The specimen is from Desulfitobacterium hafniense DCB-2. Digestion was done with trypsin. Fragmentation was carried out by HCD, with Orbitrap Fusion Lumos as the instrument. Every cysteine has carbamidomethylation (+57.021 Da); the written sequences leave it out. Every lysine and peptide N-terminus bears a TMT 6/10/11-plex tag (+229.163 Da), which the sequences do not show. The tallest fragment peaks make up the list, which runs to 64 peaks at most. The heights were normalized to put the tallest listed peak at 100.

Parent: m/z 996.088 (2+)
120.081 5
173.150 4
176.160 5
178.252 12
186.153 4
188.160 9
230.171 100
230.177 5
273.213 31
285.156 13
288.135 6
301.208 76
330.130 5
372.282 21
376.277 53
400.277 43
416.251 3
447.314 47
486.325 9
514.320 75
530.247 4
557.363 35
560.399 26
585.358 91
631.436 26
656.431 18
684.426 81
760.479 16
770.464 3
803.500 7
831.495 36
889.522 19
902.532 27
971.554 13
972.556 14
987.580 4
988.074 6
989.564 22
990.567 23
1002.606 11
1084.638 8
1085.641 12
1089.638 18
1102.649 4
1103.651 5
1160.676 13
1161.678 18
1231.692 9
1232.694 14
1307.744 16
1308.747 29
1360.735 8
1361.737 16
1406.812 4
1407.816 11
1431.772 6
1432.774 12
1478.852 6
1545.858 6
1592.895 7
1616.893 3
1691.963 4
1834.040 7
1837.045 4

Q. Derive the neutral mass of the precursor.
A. Applying (m/z − 1.00728) × 2 yields 1990.161 Da.

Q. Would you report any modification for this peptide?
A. No.

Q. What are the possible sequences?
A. AVNAVFASIEEALAK - firm, 99%

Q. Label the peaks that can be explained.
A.
  230.17 intact tag
  585.36 b4+
  684.43 b5+
  301.21 b1+
  514.32 b3+
  376.28 y1+
  447.31 y2+
  400.28 b2+
  831.50 b6+
  557.36 a4+
  273.21 a1+
  902.53 b7+
  560.40 y3+
  631.44 y4+
  990.57 b8+ isotope
  989.56 b8+
  372.28 a2+
  889.52 y6+
  1161.68 y9+ isotope
  656.43 a5+
  1089.64 y8+
  760.48 y5+
  1307.74 y10+
  972.56 b8-H2O+ isotope
  971.55 b8-H2O+
  1160.68 y9+
  285.16 internal VNA
  1002.61 y7+
  486.33 a3+
  1231.69 b10+
  1084.64 b9-H2O+
  1360.74 b11+
  803.50 a6+
  988.07 prec-NH3++ isotope
  1431.77 b12+
  1103.65 b9+ isotope
  120.08 immonium F
  330.13 internal EEA
  1102.65 b9+
  1406.81 y11+
  987.58 prec-NH3++

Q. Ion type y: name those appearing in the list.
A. y1, y2, y3, y4, y5, y6, y7, y8, y9, y10 and y11.